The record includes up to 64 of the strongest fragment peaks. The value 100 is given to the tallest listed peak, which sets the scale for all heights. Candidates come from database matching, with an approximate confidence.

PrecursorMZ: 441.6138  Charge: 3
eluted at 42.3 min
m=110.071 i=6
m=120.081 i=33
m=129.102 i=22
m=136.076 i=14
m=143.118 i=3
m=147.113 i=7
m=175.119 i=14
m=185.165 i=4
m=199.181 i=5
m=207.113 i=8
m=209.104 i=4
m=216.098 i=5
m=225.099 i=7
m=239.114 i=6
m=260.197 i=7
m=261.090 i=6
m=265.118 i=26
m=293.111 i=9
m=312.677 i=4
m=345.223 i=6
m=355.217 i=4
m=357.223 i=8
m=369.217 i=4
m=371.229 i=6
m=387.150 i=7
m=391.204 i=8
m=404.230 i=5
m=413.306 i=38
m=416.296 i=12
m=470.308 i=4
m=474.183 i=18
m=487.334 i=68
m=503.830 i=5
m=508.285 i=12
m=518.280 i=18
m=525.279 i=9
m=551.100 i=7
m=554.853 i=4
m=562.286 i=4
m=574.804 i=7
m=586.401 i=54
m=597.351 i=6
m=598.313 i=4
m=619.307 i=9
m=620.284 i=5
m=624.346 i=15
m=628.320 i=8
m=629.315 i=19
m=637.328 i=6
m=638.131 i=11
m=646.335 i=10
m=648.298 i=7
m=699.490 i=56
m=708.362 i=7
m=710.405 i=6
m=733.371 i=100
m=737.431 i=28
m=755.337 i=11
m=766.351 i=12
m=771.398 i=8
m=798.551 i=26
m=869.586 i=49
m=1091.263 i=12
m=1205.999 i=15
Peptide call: SKTHAVLVALKR
Confidence: 99%
Runners-up: none found
Chemical formula: C59H107N19O15
Theoretical neutral mass: 1321.8194 Da
Explained intensity: 38%
Bond coverage: 8 of 11
Protein: Proteasome subunit alpha type-1 (Psma1, Q9R1P4)
Residues: 40-51
Precursor neutral mass: 1321.820 Da
Stretches of unproven order: S1-T3, L10-K11
Peak assignments: 110.071 -> immonium H | 175.119 -> y1 | 312.677 -> b6(2+) | 369.217 -> b7(2+) | 416.296 -> y3 | 470.308 -> y4-17 | 487.334 -> y4 | 503.830 -> y9(2+) | 525.279 -> b5 | 586.401 -> y5 | 624.346 -> b6 | 699.490 -> y6 | 737.431 -> b7 | 798.551 -> y7 | 869.586 -> y8

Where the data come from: Species: Mus musculus. Recorded for this sample: strain: CBB6F1; material: mandible (dentary); genotype: wild type; treatment: post-mortem at 21 °C; time: 24 h post-mortem. The proteins had been digested by trypsin. These spectra were measured on Q Exactive.